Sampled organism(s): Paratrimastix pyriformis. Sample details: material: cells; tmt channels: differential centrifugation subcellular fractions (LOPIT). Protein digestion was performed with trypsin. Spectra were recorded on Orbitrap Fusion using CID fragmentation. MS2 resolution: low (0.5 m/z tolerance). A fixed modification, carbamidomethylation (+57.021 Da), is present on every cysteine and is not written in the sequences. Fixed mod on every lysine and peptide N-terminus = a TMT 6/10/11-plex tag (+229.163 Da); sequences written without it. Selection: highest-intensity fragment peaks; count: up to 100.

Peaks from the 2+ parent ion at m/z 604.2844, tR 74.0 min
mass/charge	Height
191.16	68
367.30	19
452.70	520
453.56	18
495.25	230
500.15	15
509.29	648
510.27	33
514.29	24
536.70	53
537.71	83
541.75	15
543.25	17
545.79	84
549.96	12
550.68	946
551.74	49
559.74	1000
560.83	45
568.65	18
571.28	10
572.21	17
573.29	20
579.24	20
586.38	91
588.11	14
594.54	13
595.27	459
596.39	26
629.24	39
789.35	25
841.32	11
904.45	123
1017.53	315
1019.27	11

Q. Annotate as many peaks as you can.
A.
* 191.16 = y2 +TA
* 579.24 = y5 +CDL
* 367.30 = b1 +H
* 514.29 = b2 +F
* 629.24 = b3 +D
* 789.35 = b4 +C
* 904.45 = b5 +D
* 452.70 = b5++
* 1017.53 = b6 +L
* 509.29 = b6++
* 559.74 = b7++ +T
* 595.27 = precursor-H2O++

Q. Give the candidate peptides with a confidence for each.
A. HFDCDLTA
Match confidence: 99%
Could also be: none in contention

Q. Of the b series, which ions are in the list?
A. b1, b2, b3, b4, b5, b6 and b7.

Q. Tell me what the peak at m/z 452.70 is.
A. For m/z 452.70, the assignment is b5++: the first 5 residues (HFDCD), charge 2+.

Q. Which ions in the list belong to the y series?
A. y2 and y5.